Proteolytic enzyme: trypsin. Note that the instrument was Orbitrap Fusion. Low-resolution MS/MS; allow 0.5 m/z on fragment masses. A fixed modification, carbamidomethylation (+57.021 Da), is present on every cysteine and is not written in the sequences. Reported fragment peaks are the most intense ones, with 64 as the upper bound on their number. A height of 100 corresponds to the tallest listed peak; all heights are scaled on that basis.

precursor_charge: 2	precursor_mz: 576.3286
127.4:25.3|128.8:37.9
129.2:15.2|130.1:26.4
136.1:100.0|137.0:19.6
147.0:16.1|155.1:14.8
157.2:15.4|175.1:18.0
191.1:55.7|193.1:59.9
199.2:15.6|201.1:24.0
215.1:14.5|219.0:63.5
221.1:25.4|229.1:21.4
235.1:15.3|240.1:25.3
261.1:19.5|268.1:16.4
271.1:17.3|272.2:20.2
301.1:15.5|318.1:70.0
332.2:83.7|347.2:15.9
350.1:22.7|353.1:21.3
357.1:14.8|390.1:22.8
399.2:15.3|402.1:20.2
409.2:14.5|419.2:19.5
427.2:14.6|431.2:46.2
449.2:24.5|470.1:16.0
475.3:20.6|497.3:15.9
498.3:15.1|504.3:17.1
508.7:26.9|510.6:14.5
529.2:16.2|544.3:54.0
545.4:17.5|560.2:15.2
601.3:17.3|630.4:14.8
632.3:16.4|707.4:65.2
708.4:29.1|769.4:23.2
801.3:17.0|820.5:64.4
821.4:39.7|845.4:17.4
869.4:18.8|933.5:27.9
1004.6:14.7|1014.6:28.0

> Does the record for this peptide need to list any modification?
Yes, it is modified: oxidation on M1.

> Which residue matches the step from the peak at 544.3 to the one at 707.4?
Gap: 163.1 | Match: tyrosine (Y) | Residue mass: 163.1

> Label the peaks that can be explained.
mz,ion
136.1,Y immonium
147.0,y1
191.1,a2
219.0,b2
261.1,y3
301.1,y4-NH3
318.1,y4
332.2,b3
427.2,b4-H2O
431.2,y5
544.3,y6
545.4,y6 iso1
707.4,y7
708.4,y7 iso1
820.5,y8
821.4,y8 iso1
933.5,y9
1004.6,y10

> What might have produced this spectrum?
M[Oxidation]ALLYLLGGGK
Assignment confidence: firm, 99%

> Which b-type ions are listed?
b2 and b3.

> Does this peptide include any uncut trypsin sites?
None.